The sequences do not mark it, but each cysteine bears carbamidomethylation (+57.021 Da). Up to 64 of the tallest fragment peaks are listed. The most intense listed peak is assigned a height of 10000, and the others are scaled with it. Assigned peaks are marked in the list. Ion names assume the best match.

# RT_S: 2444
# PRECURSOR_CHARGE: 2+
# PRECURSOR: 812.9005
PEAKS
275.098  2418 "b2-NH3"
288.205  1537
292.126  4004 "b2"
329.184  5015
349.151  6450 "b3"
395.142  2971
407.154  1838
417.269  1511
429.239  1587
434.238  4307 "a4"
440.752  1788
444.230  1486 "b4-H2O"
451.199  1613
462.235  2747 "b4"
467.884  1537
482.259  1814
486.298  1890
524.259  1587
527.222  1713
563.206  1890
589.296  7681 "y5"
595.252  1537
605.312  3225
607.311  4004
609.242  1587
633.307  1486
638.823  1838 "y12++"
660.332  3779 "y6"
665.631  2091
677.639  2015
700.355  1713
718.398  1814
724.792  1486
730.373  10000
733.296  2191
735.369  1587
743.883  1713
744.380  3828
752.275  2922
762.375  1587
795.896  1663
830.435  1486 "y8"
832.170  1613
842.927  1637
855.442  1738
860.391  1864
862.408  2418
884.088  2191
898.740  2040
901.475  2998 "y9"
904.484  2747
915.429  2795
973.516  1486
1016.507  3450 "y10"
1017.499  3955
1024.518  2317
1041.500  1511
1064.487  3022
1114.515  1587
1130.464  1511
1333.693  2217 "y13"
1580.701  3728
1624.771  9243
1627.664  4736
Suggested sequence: YQGLFDAVAAGDLER, 0.99
Mods: none; Elemental formula: C72H109N19O24; Bond coverage: 8 of 14

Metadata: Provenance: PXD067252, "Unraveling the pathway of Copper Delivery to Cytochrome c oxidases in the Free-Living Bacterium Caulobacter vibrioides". Sample source (organism): Caulobacter vibrioides NA1000. Sample conditions: strain: NA1000; material: whole cells. Digestion was done with trypsin. Instrument for these spectra: timsTOF Pro.